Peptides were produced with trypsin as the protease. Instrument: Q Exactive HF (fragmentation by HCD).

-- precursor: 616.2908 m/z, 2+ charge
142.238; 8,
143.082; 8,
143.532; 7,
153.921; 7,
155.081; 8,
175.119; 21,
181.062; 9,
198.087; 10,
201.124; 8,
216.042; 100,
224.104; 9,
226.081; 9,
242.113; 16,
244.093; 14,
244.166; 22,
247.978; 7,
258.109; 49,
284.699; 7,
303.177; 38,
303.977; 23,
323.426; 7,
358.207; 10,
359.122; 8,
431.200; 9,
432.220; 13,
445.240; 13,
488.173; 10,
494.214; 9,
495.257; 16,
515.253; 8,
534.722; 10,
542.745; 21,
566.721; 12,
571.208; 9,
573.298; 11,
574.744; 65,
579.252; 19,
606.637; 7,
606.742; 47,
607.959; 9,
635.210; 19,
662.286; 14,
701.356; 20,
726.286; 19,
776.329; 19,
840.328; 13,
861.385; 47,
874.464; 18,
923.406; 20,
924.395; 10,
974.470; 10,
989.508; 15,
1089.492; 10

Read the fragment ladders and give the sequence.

Since the precursor at m/z 616.2908 has charge 2+, its neutral mass is 1230.567 Da.

y series, reading in from the C-terminus, initial value water plus a proton (19.018):
y2 244.166: +225.148 = a gap that may be K + P (this step gives no order)
y3 358.207: +114.041 = N
y4 445.240: +87.033 = S
y5 573.298: +128.058 = Q
y6 701.356: +128.058 = Q
y7 861.385: +160.029 = C(+57.02)
y8 974.470: +113.085 = L/I
y9 1089.492: +115.022 = D
Between the last y ion and the whole peptide (MH+): 142.08 = tentatively A + A

From the N-terminus, the b series, with one proton (1.007) as its origin:
b2 143.082: +142.075 = tentatively A + A
b3 258.109: +115.027 = D

Sequence with mass gaps: (142.075 Da)DLC(cam)QQSN(225.148 Da). Any L could be I.

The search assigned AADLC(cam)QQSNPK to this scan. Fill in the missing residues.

- AA: calculated 142.074, observed 142.075
- PK: calculated 225.148, observed 225.148
Total: 1230.566 Da calculated, 1230.567 Da from the precursor.

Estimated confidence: confident
Fragment matches:
* 143.082 = b(2)
* 244.166 = y(2)
* 258.109 = b(3)
* 358.207 = y(3)
* 431.200 = y(7) 2+
* 445.240 = y(4)
* 573.298 = y(5)
* 701.356 = y(6)
* 861.385 = y(7)
* 974.470 = y(8)
* 1089.492 = y(9)